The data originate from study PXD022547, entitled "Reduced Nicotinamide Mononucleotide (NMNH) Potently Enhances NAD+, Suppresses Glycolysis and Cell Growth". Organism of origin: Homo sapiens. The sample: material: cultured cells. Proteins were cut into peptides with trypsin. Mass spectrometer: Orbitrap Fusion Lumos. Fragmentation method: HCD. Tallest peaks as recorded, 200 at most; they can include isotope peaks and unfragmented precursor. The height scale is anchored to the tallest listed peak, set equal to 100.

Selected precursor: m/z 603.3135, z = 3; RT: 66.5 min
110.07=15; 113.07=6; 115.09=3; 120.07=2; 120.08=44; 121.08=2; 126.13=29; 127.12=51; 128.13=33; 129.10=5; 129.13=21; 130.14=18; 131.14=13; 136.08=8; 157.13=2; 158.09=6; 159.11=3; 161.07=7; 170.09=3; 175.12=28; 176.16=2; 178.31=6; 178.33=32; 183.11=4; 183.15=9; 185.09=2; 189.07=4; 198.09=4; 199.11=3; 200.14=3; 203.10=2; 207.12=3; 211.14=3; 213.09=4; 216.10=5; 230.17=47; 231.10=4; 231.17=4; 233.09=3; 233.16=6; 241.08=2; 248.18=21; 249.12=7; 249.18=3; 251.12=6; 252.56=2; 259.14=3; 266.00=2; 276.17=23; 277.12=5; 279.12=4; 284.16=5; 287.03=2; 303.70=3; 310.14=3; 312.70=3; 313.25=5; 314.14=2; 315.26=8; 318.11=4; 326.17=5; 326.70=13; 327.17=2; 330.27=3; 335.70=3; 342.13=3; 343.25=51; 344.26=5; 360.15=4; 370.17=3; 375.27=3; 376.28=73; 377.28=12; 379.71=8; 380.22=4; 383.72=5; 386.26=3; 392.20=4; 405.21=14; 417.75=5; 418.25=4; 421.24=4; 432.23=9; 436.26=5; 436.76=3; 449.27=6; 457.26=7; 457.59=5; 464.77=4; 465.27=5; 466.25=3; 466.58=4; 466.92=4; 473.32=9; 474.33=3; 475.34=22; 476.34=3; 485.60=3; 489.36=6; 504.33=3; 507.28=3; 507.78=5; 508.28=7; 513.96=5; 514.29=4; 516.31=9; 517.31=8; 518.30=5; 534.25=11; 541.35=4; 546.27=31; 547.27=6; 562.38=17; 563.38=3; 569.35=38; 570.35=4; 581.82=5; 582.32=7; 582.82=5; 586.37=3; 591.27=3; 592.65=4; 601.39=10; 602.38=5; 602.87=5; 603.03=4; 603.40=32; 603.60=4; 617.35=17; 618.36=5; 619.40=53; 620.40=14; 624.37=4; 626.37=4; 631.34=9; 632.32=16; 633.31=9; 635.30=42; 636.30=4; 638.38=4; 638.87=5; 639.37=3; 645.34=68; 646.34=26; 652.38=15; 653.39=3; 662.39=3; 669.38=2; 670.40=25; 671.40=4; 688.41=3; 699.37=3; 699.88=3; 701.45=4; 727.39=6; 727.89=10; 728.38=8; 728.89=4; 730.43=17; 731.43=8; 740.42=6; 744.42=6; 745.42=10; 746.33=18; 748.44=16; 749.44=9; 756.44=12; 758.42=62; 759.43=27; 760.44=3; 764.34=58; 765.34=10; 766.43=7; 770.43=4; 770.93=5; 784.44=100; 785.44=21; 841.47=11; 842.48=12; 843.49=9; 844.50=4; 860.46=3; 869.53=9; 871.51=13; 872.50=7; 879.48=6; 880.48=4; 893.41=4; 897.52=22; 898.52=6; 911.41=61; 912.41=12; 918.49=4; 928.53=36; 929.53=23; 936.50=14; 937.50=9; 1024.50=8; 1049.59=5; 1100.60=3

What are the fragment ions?
175.12 [y1 +R] | 276.17 [y2 +T] | 405.21 [y3 +E] | 534.25 [y4 +E] | 635.30 [y5 +T] | 764.34 [y6 +E] | 911.41 [y7 +F] | 1024.50 [y8 +L] | 343.25 [b1 +[TMT6plex]-L] | 569.35 [b3 +PE] | 670.40 [b4 +T] | 784.44 [b5 +N] | 897.52 [b6 +L] | 158.09 [y1-NH3] | 259.14 [y2-NH3] | 746.33 [y6-H2O] | 893.41 [y7-H2O] | 652.38 [b4-H2O] | 766.43 [b5-H2O] | 315.26 [a1] | 541.35 [a3] | 756.44 [a5] | 869.53 [a6] | 120.08 [immonium F] | 230.17 [tag ion] | 126.13 [reporter ion] | 127.12 [reporter ion] | 128.13 [reporter ion] | 129.13 [reporter ion] | 130.14 [reporter ion] | 131.14 [reporter ion] | 121.08 [immonium F isotope] | 231.17 [tag ion isotope] | 344.26 [b1 isotope] | 570.35 [b3 isotope] | 636.30 [y5 isotope] | 653.39 [b4-H2O isotope] | 671.40 [b4 isotope] | 765.34 [y6 isotope] | 785.44 [b5 isotope] | 912.41 [y7 isotope]

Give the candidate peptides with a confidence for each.
[TMT6plex]-LPETNLFETEETR, probability 99%
Probably mixed in: [TMT6plex]-SDNVLLGMEGSVK[TMT6plex] [z=3] - 376.28 [y1] | 432.23 [b2] | 475.34 [y2] | 546.27 [b3] | 562.38 [y3] | 619.40 [y4] | 645.34 [b4] | 748.44 [y5] | 758.42 [b5] | 871.51 [b6] | 879.48 [y6] | 928.53 [b7] | 936.50 [y7] | 1049.59 [y8]